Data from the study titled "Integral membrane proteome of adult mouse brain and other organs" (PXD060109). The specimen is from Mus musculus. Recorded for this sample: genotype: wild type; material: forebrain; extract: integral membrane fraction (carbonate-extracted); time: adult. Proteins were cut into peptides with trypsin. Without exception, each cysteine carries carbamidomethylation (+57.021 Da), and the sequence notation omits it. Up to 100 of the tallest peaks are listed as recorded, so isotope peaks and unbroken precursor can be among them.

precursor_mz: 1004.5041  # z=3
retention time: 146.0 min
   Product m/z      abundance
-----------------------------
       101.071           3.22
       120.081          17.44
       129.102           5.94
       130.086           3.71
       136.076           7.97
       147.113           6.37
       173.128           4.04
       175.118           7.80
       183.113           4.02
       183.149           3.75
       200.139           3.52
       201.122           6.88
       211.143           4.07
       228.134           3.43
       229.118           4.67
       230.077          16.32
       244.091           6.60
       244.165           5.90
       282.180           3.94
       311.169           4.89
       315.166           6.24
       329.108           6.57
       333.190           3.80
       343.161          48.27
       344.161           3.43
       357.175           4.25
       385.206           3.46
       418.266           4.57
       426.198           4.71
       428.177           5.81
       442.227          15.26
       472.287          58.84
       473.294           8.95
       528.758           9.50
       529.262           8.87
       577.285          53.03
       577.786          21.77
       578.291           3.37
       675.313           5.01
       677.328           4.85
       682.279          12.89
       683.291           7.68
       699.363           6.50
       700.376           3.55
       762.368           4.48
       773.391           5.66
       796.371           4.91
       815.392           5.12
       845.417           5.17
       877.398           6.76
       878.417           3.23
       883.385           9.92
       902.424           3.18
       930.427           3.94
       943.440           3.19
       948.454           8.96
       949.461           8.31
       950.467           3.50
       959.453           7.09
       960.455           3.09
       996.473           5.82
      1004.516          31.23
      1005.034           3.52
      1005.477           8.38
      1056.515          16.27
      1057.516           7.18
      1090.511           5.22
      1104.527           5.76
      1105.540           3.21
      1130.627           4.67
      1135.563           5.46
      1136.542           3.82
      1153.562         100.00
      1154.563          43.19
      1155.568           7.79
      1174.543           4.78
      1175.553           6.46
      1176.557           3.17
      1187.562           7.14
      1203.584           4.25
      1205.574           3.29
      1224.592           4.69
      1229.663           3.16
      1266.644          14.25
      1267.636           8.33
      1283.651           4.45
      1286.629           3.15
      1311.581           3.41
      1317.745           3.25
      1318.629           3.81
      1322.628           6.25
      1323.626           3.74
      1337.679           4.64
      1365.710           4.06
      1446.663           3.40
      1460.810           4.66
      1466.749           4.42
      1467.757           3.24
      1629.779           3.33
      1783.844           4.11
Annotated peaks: 175.118 y1, 472.287 y4, 773.391 y6, 902.424 y7, 959.453 y8, 1056.515 y9, 528.758 y9(2+), 1153.562 y10, 577.285 y10(2+), 1266.644 y11, 1365.710 y12, 1466.749 y13, 230.077 b2, 343.161 b3, 442.227 b4, 699.363 b7, 943.440 b9, 1090.511 b10, 1203.584 b11, 1318.629 b12, 1446.663 b13, 228.134 y4-NH3(2+), 1135.563 y10-H2O, 1136.542 y10-NH3, 796.371 b8-H2O, 1629.779 b15-NH3, 315.166 a3, 173.128 internal VT-CO, 183.113 internal VT-H2O, 183.149 internal LP-CO, 201.122 internal VT, 211.143 internal LP, 229.118 internal DL, 244.091 internal DQ, 357.175 internal LDQ, 682.279 internal PPGEWD, 101.071 imm(Q), 120.081 imm(F), 344.161 b3 iso1, 473.294 y4 iso1, 529.262 y9(2+) iso1, 577.786 y10(2+) iso1, 578.291 y10(2+) iso2, 960.455 y8 iso1, 1057.516 y9 iso1, 1154.563 y10 iso1, 1155.568 y10 iso2, 1467.757 y13 iso1
Sequence: NDLVSGIDEFLDQVTVLPPGEWDPSIR
Conf.: confident, 99%
Modifications: none | Chemical formula: C135H207N33O45 | Theoretical neutral mass: 3010.4924 Da | Share of listed intensity explained: 67% | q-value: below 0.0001 | Protein match: Sodium-driven chloride bicarbonate exchanger (Slc4a10, Q5DTL9) | Residues: 411-437 | Neutral mass: 3010.490 Da | Order taken from the database: N1-D2, S5-I7, D8-E9, W22-D23, P24-I26